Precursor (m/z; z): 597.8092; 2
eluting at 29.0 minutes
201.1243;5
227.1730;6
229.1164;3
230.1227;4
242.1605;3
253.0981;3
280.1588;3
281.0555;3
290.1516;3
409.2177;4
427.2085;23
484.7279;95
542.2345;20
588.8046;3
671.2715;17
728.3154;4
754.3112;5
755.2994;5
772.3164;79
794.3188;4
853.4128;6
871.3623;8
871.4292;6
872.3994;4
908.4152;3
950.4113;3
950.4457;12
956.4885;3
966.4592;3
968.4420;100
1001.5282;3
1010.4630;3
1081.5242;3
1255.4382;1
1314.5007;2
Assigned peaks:
int(VT)	201.1243
b2	227.1730
y2	290.1516
y3	427.2085
y8^2+	484.7279
y4	542.2345
precursor-18^2+	588.8046
y5	671.2715
y6-18	754.3112
y6-17	755.2994
y6	772.3164
y8-18	950.4457
y8	968.4420
y9	1081.5242
Suggested sequence: LLPVTEDHDR
How sure: secure
Could also be: none in contention
Modified residues: none | Formula: C51H83N15O18 | Monoisotopic mass: 1193.6041 Da | Precursor mass error: -0.2 ppm | Explained intensity: 83% | Backbone bonds with an ion: 7 of 9 | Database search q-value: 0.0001 | Precursor neutral mass: 1193.604 Da | Order not fixed by the main ion series: P3-V4, D9-R10

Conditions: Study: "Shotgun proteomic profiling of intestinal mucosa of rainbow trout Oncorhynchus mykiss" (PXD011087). The sample under study is from Oncorhynchus mykiss. Recorded for this sample: material: posterior intestinal mucosa; treatment: mock exposure (sterile tryptic soya broth); time: 3 days post exposure; extract: FASP tryptic digest. The peptides come from proteins digested with trypsin. Spectra were acquired on TripleTOF 5600.